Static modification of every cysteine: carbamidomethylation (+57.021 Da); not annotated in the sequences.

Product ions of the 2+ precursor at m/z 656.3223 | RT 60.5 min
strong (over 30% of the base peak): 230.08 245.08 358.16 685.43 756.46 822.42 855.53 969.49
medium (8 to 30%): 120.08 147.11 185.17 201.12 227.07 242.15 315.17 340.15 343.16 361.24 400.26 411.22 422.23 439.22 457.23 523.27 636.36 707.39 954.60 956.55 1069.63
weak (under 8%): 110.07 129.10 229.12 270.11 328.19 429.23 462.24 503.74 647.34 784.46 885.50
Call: GGDLFDAITSSTK
Confidence: possible
Other candidates: GGDLFDAITSTSK (possible)
Measured neutral mass: 1310.630 Da
Peak labels, taking the likeliest candidate: {"120.08": "imm F", "129.10": "y1-H2O", "147.11": "y1", "230.08": "b3", "315.17": "a4", "343.16": "b4", "422.23": "y4", "523.27": "y5", "636.36": "y6", "707.39": "y7", "822.42": "y8", "969.49": "y9"}

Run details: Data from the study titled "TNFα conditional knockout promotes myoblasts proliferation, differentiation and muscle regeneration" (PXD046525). The sample was prepared from Mus musculus. Nuclear/cytoplasmic protein kit extraction, sonication, acetone precipitation, trypsin digestion, DTT/IAA; nanoLC (EASY-nLC 1200, 25 cm C18, 90 min gradient) on Orbitrap Exploris 480 with FAIMS (-45/-65 V), DDA top-25 HCD. Recorded for this sample: material: primary myoblasts; genotype: floxed control (Tnf flox); time: 2 days differentiation; extract: cytoplasmic protein fraction. Enzyme: trypsin. The instrument in this experiment was Orbitrap Exploris 480; ions were fragmented by HCD.